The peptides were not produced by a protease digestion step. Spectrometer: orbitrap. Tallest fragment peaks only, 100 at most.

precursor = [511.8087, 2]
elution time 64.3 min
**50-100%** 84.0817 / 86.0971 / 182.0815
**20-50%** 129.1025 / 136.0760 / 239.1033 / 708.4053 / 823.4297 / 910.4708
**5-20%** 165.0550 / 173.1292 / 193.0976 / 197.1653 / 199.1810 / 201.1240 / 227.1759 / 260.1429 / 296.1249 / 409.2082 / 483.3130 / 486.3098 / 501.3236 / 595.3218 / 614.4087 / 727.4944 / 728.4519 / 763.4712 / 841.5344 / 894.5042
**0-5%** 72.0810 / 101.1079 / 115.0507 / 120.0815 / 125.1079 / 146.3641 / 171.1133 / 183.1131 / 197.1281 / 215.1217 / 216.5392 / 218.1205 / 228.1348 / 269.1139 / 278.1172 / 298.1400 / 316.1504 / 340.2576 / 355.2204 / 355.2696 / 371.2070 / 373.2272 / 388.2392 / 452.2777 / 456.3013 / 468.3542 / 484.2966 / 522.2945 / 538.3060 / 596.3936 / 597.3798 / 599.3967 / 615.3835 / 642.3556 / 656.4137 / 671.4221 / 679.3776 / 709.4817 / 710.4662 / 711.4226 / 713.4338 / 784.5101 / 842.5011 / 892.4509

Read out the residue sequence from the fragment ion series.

At charge 2+, a precursor m/z of 511.8087 gives a neutral mass of 1021.603 Da.

y series, C-terminal end first, starting from the mass of water plus a proton (19.018):
y1 182.0815: +163.0637 = Y
y2 239.1033: +57.0218 = G
y3 296.1249: +57.0216 = G
y4 409.2082: +113.0833 = L/I
y5 522.2945: +113.0863 = L/I
y7 763.4712: +241.1767 = maybe K + L/I; order not shown
y8 894.5042: +131.0330 = M
MH+ exceeds the last y ion by 128.11, corresponding to K

From a start of one proton (1.007), the b ions read from the N-terminal end:
b2 260.1429: +259.1356 = maybe K + M; order not shown
b3 388.2392: +128.0963 = K
b4 501.3236: +113.0844 = L/I
b5 614.4087: +113.0851 = L/I
b6 727.4944: +113.0857 = L/I
b7 784.5101: +57.0157 = G
b8 841.5344: +57.0243 = G
Final b -> MH+ less water: 163.07 = Y

The matched sequence, KMKILLGGY, has a theoretical mass of 1021.599 Da. The ladders do not distinguish L from I.

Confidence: secure
Matched peaks: 84.0817 is imm K-NH3, 86.0971 is imm L/I, 101.1079 is a1, 115.0507 is int GG, 136.0760 is imm Y, 171.1133 is int LG, 182.0815 is y1, 199.1810 is int IL-CO, 227.1759 is int IL, 228.1348 is int LGG, 239.1033 is y2, 260.1429 is b2, 296.1249 is y3, 340.2576 is int ILL, 355.2696 is int KIL, 371.2070 is b3-NH3, 373.2272 is int MKI, 388.2392 is b3, 409.2082 is y4, 468.3542 is int KILL, 483.3130 is b4-H2O, 484.2966 is b4-NH3, 486.3098 is int MKIL, 501.3236 is b4, 522.2945 is y5, 596.3936 is b5-H2O, 597.3798 is b5-NH3, 614.4087 is b5, 709.4817 is b6-H2O, 710.4662 is b6-NH3, 727.4944 is b6, 763.4712 is y7, 784.5101 is b7, 841.5344 is b8, 894.5042 is y8
Apparently also in the isolation window: LSDLGRLSY/2 at m/z 512.28, with 201.1240 is b2, 269.1139 is y2, 316.1504 is b3, 595.3218 is y5, 642.3556 is b6, 708.4053 is y6, 823.4297 is y7, 910.4708 is y8